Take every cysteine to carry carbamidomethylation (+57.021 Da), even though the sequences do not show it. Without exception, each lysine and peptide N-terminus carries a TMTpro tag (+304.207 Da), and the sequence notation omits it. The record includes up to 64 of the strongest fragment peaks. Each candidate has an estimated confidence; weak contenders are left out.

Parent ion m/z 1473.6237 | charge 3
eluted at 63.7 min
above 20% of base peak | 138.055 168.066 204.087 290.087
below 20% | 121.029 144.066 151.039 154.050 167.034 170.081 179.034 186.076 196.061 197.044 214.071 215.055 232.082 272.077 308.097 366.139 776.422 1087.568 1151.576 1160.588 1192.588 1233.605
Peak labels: nothing assigned
What it could be: unassigned
Neutral mass: 4417.849 Da

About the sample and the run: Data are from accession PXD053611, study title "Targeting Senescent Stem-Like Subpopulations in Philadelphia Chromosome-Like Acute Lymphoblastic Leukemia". Source organism: Mus musculus. Cells were lysed, digested, desalted and labelled with TMT16, then pooled. The pool was separated by high-pH HPLC into 40 fractions concatenated to 20. Phosphopeptides were enriched with TiO2 and analysed on a Q Exactive HF. Protease for the digest: trypsin. Instrument = Q Exactive HF; fragmentation = HCD.